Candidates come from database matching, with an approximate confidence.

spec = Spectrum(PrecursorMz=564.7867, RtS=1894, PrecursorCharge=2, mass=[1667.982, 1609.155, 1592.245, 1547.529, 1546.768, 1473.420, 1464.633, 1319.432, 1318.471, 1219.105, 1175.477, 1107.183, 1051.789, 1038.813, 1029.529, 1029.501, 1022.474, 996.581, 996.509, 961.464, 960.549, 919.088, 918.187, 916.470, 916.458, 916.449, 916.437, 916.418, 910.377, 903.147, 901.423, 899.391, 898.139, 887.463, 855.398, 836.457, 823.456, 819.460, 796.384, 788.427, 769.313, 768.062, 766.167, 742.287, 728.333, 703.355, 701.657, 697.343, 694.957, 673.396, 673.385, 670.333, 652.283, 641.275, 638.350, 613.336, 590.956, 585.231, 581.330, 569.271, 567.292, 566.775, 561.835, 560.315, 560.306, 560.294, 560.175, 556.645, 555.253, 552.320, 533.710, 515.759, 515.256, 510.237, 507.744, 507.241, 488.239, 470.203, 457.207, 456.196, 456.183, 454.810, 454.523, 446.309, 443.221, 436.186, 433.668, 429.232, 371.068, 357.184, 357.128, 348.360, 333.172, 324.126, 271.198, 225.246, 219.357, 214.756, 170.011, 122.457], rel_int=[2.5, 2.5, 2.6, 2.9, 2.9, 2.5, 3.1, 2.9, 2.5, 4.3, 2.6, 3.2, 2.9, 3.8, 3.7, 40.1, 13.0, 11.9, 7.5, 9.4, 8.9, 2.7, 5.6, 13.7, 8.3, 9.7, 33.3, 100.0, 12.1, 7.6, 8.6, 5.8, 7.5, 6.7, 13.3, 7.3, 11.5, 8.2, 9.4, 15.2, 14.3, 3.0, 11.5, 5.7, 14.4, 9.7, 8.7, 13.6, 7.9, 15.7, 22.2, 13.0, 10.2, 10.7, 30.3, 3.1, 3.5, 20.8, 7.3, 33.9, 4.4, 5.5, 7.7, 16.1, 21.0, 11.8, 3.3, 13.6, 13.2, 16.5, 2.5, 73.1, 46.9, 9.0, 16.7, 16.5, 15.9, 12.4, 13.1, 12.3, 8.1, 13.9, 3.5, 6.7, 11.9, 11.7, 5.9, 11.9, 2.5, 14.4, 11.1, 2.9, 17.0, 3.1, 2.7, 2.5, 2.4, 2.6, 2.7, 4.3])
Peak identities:
mz,ion
333.172,y3 +GEK
560.306,y5 +VQ
673.385,y6 +L
916.418,y7 +Y[Phospho]
1029.501,y8 +L
515.256,y8^2
456.183,b3 +VLY[Phospho]
569.271,b4 +L
443.221,y4-18
899.391,y7-17
470.203,LY[Phospho]L internal
Rank 1: VLY[Phospho]LVQGEK, 98%
Molecular formula: C49H82N11O17P; Error: -3.5 ppm; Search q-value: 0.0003; Measured neutral mass: 1127.559 Da; Residues the ladder does not order: V5-Q6, G7-K9

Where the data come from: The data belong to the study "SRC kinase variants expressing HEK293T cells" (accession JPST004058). Sample source (organism): Homo sapiens. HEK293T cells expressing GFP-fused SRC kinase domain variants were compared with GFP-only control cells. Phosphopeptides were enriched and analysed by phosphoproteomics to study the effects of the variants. enzyme=trypsin.